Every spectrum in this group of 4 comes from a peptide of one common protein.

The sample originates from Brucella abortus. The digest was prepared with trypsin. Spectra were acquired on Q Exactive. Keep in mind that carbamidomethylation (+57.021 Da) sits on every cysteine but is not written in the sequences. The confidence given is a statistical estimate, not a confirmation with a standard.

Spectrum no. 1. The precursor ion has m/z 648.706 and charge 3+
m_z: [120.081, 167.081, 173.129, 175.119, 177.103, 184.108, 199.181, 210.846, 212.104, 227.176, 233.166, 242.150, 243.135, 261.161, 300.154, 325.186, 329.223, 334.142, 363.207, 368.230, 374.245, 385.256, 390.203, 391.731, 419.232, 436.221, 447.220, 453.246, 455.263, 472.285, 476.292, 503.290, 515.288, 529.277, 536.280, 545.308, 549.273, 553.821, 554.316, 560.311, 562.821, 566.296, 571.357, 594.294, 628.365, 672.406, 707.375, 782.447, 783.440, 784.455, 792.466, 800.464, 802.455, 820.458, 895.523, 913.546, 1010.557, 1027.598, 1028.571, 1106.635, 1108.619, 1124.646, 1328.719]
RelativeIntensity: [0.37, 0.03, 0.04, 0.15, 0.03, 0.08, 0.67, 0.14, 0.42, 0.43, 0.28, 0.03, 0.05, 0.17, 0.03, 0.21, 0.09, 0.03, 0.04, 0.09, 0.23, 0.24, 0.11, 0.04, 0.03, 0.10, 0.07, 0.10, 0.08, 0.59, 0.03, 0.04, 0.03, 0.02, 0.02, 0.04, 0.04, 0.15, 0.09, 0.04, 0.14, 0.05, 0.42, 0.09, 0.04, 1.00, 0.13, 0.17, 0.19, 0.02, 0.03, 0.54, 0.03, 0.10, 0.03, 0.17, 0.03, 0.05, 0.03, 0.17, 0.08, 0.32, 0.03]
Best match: IIFLEGFPNLQTVSPLR (very strong, 99%)
Peak identities: 175.12 -> y_1 +R; 385.26 -> y_3 +PL; 472.29 -> y_4 +S; 571.36 -> y_5 +V; 672.41 -> y_6 +T; 800.46 -> y_7 +Q; 913.55 -> y_8 +L; 1027.60 -> y_9 +N; 1124.65 -> y_10 +P; 562.82 -> y_10²⁺; 1328.72 -> y_12 +GF; 227.18 -> b_2 +II; 374.25 -> b_3 +F; 820.46 -> b_7; 368.23 -> y_3-NH3; 455.26 -> y_4-NH3; 782.45 -> y_7-H2O; 783.44 -> y_7-NH3; 391.73 -> y_7-H2O²⁺; 895.52 -> y_8-H2O; 1010.56 -> y_9-NH3; 1106.64 -> y_10-H2O; 553.82 -> y_10-H2O²⁺; 554.32 -> y_10-NH3²⁺; 802.46 -> b_7-H2O; 199.18 -> a_2; 792.47 -> a_7; 184.11 -> internal-PN-CO; 212.10 -> internal-PN; 233.17 -> internal-IF-CO; 242.15 -> internal-LQ; 243.14 -> internal-LE; 261.16 -> internal-IF; 300.15 -> internal-LEG; 325.19 -> internal-PNL; 334.14 -> internal-EGF; 390.20 -> internal-FLE; 453.25 -> internal-PNLQ; 503.29 -> internal-IFLE; 120.08 -> F immonium

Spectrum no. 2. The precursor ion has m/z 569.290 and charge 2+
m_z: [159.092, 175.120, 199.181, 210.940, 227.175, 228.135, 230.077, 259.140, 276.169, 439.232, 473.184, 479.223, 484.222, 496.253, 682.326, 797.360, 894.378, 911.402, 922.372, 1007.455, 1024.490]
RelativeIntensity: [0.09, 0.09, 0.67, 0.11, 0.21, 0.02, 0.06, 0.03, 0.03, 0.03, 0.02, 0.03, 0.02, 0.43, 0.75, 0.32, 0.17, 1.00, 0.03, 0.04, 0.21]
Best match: LLNDWGYTR (very strong, 99%)
Peak identities: 175.12 -> y_1 +R; 276.17 -> y_2 +T; 439.23 -> y_3 +Y; 496.25 -> y_4 +G; 682.33 -> y_5 +W; 797.36 -> y_6 +D; 911.40 -> y_7 +N; 1024.49 -> y_8 +L; 227.18 -> b_2 +LL; 259.14 -> y_2-NH3; 479.22 -> y_4-NH3; 894.38 -> y_7-NH3; 1007.46 -> y_8-NH3; 199.18 -> a_2; 228.14 -> internal-LN; 230.08 -> internal-ND; 159.09 -> W immonium

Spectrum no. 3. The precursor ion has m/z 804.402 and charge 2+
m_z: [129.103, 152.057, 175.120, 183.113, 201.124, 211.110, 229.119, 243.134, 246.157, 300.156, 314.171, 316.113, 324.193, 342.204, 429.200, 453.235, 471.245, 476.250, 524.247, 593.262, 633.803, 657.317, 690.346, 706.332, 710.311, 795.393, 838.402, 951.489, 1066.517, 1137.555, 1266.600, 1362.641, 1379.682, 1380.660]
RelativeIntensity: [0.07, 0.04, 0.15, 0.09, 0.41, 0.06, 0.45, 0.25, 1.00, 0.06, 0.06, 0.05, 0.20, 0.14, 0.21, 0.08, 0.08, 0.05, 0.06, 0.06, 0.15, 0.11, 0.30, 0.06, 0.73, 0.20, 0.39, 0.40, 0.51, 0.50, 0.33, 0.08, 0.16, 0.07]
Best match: EVLEADLKGEYDAR (very strong, 99%)
Peak identities: 175.12 -> y_1 +R; 246.16 -> y_2 +A; 524.25 -> y_4 +YD; 710.31 -> y_6 +GE; 838.40 -> y_7 +K; 951.49 -> y_8 +L; 476.25 -> y_8²⁺; 1066.52 -> y_9 +D; 1137.56 -> y_10 +A; 1266.60 -> y_11 +E; 633.80 -> y_11²⁺; 1379.68 -> y_12 +L; 690.35 -> y_12²⁺; 229.12 -> b_2 +EV; 342.20 -> b_3 +L; 471.25 -> b_4 +E; 657.32 -> b_6 +AD; 1362.64 -> b_12; 211.11 -> b_2-H2O; 324.19 -> b_3-H2O; 453.24 -> b_4-H2O; 201.12 -> a_2; 795.39 -> parent-H2O²⁺; 243.13 -> internal-LE; 300.16 -> internal-ADL; 314.17 -> internal-LEA; 316.11 -> internal-EAD; 429.20 -> internal-LEAD

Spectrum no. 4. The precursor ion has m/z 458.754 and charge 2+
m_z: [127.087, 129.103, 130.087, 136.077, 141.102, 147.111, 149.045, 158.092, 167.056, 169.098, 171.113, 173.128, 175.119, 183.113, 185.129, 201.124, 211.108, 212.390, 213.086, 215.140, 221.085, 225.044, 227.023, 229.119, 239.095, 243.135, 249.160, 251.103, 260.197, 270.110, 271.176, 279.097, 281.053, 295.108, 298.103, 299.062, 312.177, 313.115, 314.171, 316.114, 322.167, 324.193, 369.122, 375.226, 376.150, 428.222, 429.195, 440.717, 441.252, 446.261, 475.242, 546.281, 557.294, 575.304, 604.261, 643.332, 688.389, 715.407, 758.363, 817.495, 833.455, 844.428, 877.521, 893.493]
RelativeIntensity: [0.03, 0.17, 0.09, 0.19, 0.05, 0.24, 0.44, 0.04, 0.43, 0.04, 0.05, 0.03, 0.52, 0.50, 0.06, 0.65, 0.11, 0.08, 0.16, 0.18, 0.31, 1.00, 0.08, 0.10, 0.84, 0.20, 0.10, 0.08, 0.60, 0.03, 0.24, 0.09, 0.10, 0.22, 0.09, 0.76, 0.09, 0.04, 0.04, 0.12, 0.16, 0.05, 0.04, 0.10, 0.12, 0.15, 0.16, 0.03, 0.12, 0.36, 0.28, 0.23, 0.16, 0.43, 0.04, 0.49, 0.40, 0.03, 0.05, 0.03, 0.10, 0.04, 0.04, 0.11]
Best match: EVLEADLK (very strong, 99%)
Peak identities: 147.11 -> y_1 +K; 260.20 -> y_2 +L; 375.23 -> y_3 +D; 446.26 -> y_4 +A; 575.30 -> y_5 +E; 688.39 -> y_6 +L; 229.12 -> b_2 +EV; 129.10 -> y_1-H2O; 130.09 -> y_1-NH3; 557.29 -> y_5-H2O; 211.11 -> b_2-H2O; 324.19 -> b_3-H2O; 201.12 -> a_2; 298.10 -> internal-EAD-H2O; 314.17 -> internal-LEA; 316.11 -> internal-EAD; 429.20 -> internal-LEAD

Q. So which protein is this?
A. Bacterioferritin (bfr, F8WJU0).

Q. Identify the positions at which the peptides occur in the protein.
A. LLNDWGYTR (31-39), IIFLEGFPNLQTVSPLR (62-78), EVLEADLK (85-92), EVLEADLKGEYDAR (85-98).

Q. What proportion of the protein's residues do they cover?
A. 40/161 residues (25%).